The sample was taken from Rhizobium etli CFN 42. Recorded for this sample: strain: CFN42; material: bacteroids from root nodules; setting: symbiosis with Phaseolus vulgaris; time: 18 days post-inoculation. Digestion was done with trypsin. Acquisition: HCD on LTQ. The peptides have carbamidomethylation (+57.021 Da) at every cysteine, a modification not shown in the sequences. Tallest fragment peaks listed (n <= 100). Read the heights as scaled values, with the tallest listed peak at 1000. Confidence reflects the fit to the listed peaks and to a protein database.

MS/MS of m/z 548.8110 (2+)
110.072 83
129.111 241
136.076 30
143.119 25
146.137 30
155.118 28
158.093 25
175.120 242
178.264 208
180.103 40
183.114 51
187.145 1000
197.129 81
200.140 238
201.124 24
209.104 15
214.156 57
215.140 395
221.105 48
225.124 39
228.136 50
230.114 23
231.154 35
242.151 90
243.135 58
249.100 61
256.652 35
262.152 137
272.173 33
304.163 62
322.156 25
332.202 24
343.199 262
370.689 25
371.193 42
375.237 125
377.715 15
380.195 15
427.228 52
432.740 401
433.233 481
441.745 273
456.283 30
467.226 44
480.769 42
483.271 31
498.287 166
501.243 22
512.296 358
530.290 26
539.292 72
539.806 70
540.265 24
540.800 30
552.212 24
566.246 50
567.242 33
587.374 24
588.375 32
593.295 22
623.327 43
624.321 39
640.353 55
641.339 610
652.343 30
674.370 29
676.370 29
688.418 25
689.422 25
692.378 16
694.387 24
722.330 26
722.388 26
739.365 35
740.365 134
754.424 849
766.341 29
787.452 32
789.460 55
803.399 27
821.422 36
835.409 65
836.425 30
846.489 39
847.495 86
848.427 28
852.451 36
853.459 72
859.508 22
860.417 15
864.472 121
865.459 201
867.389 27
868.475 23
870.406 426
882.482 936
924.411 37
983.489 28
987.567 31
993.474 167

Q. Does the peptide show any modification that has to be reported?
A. No, there is none to report.

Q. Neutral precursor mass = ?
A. 1095.607 Da [(m/z − 1.00728) × 2].

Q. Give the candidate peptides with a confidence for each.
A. {"TLQIEHLSR": 0.99}

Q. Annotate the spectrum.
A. imm(H) = 110.072 | y1-NH3 = 158.093 | y1 = 175.120 | internal LS-H2O = 183.114 | a2 = 187.145 | b2-H2O = 197.129 | internal LS = 201.124 | internal LQ-CO = 214.156 | b2 = 215.140 | internal IE-H2O = 225.124 | internal LQ = 242.151 | internal IE = 243.135 | y4²⁺ = 256.652 | y2 = 262.152 | b3 = 343.199 | internal QIE = 371.193 | y3 = 375.237 | y6²⁺ = 377.715 | internal IEH = 380.195 | y7-H2O²⁺ = 432.740 | y7-NH3²⁺ = 433.233 | y7²⁺ = 441.745 | b4 = 456.283 | internal EHLS = 467.226 | y8²⁺ = 498.287 | y4 = 512.296 | precursor-H2O²⁺ = 539.806 | y5-H2O = 623.327 | y5 = 641.339 | a6 = 694.387 | b6 = 722.388 | y6 = 754.424 | y7-H2O = 864.472 | y7-NH3 = 865.459 | y7 = 882.482